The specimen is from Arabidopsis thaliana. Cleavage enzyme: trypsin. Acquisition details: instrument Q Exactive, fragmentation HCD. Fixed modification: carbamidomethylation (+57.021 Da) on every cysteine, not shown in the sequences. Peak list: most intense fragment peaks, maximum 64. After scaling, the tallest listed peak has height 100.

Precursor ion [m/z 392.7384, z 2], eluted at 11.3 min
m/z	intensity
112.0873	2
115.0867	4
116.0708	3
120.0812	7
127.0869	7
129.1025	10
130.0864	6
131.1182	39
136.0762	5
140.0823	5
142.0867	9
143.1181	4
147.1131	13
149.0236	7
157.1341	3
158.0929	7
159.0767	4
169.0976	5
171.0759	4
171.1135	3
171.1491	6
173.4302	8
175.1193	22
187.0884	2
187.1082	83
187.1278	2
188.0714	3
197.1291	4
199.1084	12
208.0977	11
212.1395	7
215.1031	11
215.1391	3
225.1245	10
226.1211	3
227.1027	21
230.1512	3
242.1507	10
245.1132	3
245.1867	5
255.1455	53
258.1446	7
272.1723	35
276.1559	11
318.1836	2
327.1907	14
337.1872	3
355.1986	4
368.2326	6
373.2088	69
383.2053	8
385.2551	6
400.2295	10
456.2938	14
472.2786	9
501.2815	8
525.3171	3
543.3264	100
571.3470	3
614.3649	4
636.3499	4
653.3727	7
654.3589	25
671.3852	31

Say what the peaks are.
543.3264 is y5 | 255.1455 is y2-NH3 | 272.1723 is y2 | 671.3852 is y6 | 654.3589 is y6-NH3 | 175.1193 is y1 | 327.1907 is y6-H2O++ | 456.2938 is y4 | 225.1245 is b2-NH3 | 242.1507 is b2 | 158.0929 is y1-NH3 | 653.3727 is y6-H2O | 385.2551 is y3 | 368.2326 is y3-NH3 | 159.0767 is internal SA | 525.3171 is y5-H2O | 112.0873 is immonium R-NH3

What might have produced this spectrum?
LQSALPR
Certainty: 0.99

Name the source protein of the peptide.
Obg-like ATPase 1 (YchF1, Q9SA73), residues 287 to 293.